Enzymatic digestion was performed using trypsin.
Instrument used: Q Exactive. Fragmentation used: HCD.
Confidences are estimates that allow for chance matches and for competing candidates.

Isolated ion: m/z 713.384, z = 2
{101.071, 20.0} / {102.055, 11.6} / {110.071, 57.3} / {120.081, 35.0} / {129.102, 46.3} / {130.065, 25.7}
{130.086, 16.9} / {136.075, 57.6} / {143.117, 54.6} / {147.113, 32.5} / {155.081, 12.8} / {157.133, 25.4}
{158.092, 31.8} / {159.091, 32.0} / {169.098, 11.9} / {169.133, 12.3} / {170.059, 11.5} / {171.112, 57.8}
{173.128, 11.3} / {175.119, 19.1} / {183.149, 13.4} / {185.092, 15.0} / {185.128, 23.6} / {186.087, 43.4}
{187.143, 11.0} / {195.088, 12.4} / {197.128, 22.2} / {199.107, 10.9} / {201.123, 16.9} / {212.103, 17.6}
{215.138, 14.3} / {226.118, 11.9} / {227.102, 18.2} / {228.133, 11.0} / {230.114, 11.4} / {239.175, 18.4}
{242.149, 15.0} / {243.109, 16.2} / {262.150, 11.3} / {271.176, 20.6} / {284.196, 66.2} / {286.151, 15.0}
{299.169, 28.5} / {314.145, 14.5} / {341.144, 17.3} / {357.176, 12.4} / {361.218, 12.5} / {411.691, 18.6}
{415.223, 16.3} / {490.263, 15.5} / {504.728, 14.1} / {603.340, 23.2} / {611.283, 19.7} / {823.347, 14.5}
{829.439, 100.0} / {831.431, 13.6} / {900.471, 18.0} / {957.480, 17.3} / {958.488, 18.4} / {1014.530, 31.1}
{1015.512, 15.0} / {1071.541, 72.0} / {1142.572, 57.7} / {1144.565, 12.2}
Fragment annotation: y_1 at 175.119 | y_2 at 262.150 | y_3 at 361.218 | y_4 at 490.263 | y_5 at 603.340 | y_7 at 829.439 | y_7^2+ at 415.223 | y_8 at 900.471 | y_11 at 1071.541 | y_12 at 1142.572 | b_2 at 171.112 | b_3 at 284.196 | y_1-NH3 at 158.092 | a_2 at 143.117 | int(AGG) at 186.087 | int(GAP) at 226.118 | int(IAG) at 242.149 | int(AGGG) at 243.109 | int(IAGG) at 299.169 | immonium E at 102.055
Top candidate: GLIAGGGAPEIEVSR [almost certain, 99%]
PTMs: none | Theoretical neutral mass: 1424.7623 Da | Bond coverage: 10 of 14 | Order not shown by the fragments: G1-L2, P9-E10